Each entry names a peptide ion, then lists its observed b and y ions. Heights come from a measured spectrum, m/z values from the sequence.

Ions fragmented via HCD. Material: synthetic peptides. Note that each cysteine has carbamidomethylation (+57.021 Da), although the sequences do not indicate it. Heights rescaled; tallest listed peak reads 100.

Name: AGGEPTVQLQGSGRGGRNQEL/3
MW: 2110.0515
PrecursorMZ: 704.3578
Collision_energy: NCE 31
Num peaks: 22
129.0659 3 b2
186.0873 9 b3
315.1299 7 b4
412.1827 1 b5
493.7599 1 y9++
503.2460 1 y4
513.2303 1 b6
537.2759 1 y10++
565.7867 4 y11++
612.2988 1 b7
629.8160 6 y12++
686.3580 10 y13++
698.3524 1 b15++
750.3873 22 y14++
773.3900 1 y7
799.9215 16 y15++
804.9137 1 b17++
850.4454 15 y16++
898.9717 100 y17++
963.4930 1 y18++
992.0038 3 y19++
1020.5145 2 y20++

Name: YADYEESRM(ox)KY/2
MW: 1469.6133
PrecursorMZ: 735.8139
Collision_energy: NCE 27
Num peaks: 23
182.0812 4 y1
235.1077 50 b2
310.1761 11 y2
350.1347 100 b3
457.2115 6 y3
479.7186 6 y7++
513.1980 8 b4
561.2502 50 y8++
581.2295 2 b9++
618.7637 68 y9++
642.2406 12 b5
645.2770 30 b10++
654.2823 79 y10++
700.3447 30 y5
771.2832 6 b6
829.3873 43 y6
958.4299 48 y7
1014.4163 12 b8
1121.4932 30 y8
1161.4517 8 b9
1236.5201 49 y9
1289.5466 4 b10
1307.5573 10 y10

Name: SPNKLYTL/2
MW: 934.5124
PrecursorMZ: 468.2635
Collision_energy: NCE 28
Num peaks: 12
132.1019 88 y1
185.0921 22 b2
233.1496 77 y2
402.7162 11 b7++
424.7475 100 y7++
427.2299 14 b4
540.3140 34 b5
637.3920 12 y5
703.3774 61 b6
751.4349 42 y6
804.4250 45 b7
848.4876 5 y7